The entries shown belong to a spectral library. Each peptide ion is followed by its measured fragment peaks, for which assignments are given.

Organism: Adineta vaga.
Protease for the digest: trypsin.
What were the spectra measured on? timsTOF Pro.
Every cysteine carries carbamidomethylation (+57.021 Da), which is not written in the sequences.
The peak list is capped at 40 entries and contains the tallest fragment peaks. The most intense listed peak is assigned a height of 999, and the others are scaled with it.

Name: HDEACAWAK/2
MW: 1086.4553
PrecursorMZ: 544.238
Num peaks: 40
253.094 115 b2
361.201 142
364.123 129 b3-H2O
382.135 373 b3
383.197 116
404.229 197 y3
422.169 131
435.666 137 b7^2+
453.175 161 b4
482.236 300
491.226 152
493.225 111
493.751 215
500.217 118
522.197 243
529.173 180
535.233 149 parent-H2O^2+
535.294 111
547.183 157
581.306 168
585.215 158
593.238 135
608.317 108
613.204 627 b5
656.244 291 a6
684.240 999 b6
706.367 218
775.394 150
812.300 160
813.296 177
826.330 125
835.381 207 y7
836.369 132
842.326 245 a7
862.421 229
870.306 117
870.326 274 b7
904.459 207
941.360 154 b8
950.411 574 y8
Confidence in the match: 0.99

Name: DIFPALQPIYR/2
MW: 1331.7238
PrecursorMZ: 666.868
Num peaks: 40
229.119 50 b2
338.185 40 y2
376.188 93 b3
411.245 61
442.243 121
479.282 465 y8^2+
502.215 46
513.283 128
531.293 103 y4-NH3
541.263 42
544.272 49 b5
548.322 349 y4
552.817 167 y9^2+
553.316 309
584.312 92
594.299 55
611.317 64
657.354 64 b6
658.367 43 parent-NH3^2+
659.368 90
670.303 68
676.377 250 y5
697.396 70
698.406 80
744.349 46
783.390 56
789.462 150 y6
844.465 105
845.478 102
860.503 177 y7
873.384 47
915.457 47
915.971 44
916.474 112
950.984 72
957.553 999 y8
1042.475 59
1045.442 44
1046.443 48
1104.627 54 y9
Confidence in the match: 0.99

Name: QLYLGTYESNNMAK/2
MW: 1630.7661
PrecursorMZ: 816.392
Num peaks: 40
214.157 169 a2
242.151 144 b2
387.204 271 b3-H2O
388.189 404 b3-NH3
405.214 816 b3
417.214 79
463.245 79
473.273 89
490.292 83
500.287 153 b4-H2O
501.273 197 b4-NH3
511.715 75
518.301 224 b4
543.233 86
558.296 148 b5-NH3
575.324 161 b5
633.295 83
641.333 123
658.360 112 b6-H2O
664.308 295 y6
676.365 142 b6
686.819 103 y12-H2O^2+
696.326 113
703.844 106
709.274 77
793.351 353 y7
798.876 159
798.894 76
799.365 84
799.385 207
807.386 999 parent-H2O^2+
818.395 160
951.459 97
956.411 423 y8
1057.460 288 y9
1096.470 205 y10-H2O
1114.483 923 y10
1227.568 400 y11
1228.569 550 y11 isotope
1390.631 264 y12
Confidence in the match: 0.99

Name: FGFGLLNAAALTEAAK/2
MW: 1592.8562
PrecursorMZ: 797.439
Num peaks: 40
262.118 142 int(GFG)
297.156 74
347.211 155
352.167 79 b3
364.165 85
375.206 173 int(GFGL)
396.225 152
409.188 290 b4
418.230 156 y4
420.228 125
460.293 156
477.254 264
488.288 195
494.278 716 a5
519.279 410 y5
522.274 397 b5
590.340 100
607.361 292 a6
617.347 79 b6-H2O
619.290 98
628.332 72
632.362 336 y6
635.358 252 b6
695.891 100
703.399 451 y7
704.391 227
732.379 148 b7-NH3
749.400 123 b7
774.434 913 y8
788.929 103 parent-NH3^2+
791.455 205
803.409 86 b8-NH3
820.437 149 b8
845.472 751 y9
942.493 102 y10-NH3
959.517 999 y10
1027.615 128
1072.598 777 y11
1186.688 87
1242.703 216 y13
Confidence in the match: 0.99

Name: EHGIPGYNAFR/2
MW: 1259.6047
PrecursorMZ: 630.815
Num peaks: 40
243.133 34
257.130 37
267.108 86 b2
306.121 135 b3-H2O
324.132 204 b3
325.131 53
374.183 43
387.099 53
391.210 81
403.166 35
409.223 165 a4
411.189 47
419.208 73 b4-H2O
431.233 74 int(IPGY)
437.214 191 b4
490.266 35
507.273 81 y4
511.249 48
518.194 54
544.319 72
557.301 35
600.219 36
604.282 42
612.805 36
613.295 70
613.795 83
621.805 57 parent-H2O^2+
622.301 100 parent-NH3^2+
727.356 71 y6
744.436 134
807.377 46 y7-NH3
824.356 40
824.406 999 y7
824.436 41
839.468 38
859.463 148
937.492 45 y8
994.510 330 y9
1009.574 38
1019.496 288
Confidence in the match: 0.99

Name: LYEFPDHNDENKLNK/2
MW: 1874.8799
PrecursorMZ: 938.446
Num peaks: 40
243.142 165
249.159 115 a2
384.232 98
406.201 278 b3
436.183 104
553.272 187 b4
577.298 95
613.791 125 y10^2+
658.795 96
662.303 120
698.768 108
720.352 118
726.854 112 y12-H2O^2+
727.346 203 y12-NH3^2+
735.862 177 y12^2+
736.357 343
736.848 97
745.433 119 y6
746.425 128
759.369 104
791.381 116 y13-H2O^2+
799.889 999
808.364 105 b13^2+
808.384 199
833.377 136
848.872 96
864.852 121
865.888 109
874.403 115
881.909 108 y14^2+
886.411 150
916.960 111
922.461 103
929.441 145 parent-H2O^2+
929.940 763 parent-NH3^2+
940.379 256
974.488 118 y8
1071.490 121
1111.566 131 y9
1306.598 112 y11-NH3
Confidence in the match: 0.99